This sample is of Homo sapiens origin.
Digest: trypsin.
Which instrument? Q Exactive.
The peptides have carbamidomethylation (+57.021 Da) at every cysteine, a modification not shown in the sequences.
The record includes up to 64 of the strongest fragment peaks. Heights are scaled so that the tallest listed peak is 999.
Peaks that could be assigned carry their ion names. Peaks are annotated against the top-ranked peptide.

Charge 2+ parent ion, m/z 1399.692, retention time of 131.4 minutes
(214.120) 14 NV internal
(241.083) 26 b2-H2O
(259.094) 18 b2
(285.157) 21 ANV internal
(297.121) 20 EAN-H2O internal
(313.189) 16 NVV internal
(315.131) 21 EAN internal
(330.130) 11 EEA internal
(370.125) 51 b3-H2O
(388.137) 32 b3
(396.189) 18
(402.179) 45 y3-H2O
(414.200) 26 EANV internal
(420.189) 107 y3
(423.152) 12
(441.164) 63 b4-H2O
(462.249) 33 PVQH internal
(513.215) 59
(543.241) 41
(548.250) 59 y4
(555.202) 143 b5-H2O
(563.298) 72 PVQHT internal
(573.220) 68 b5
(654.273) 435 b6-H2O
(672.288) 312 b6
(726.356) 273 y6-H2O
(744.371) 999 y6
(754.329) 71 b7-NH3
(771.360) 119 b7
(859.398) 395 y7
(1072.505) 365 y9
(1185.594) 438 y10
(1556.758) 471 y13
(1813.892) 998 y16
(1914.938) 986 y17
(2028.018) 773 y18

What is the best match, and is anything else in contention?
- EEEANVVLTGTVEEILNVDPVQHTY, 0.99

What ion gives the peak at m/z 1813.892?
The identity of the m/z 1813.892 peak is y16: the last 16 residues (GTVEEILNVDPVQHTY), charge 1+.

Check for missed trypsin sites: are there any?
No site was missed.

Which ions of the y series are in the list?
y3, y4, y6, y7, y9, y10, y13, y16, y17 and y18.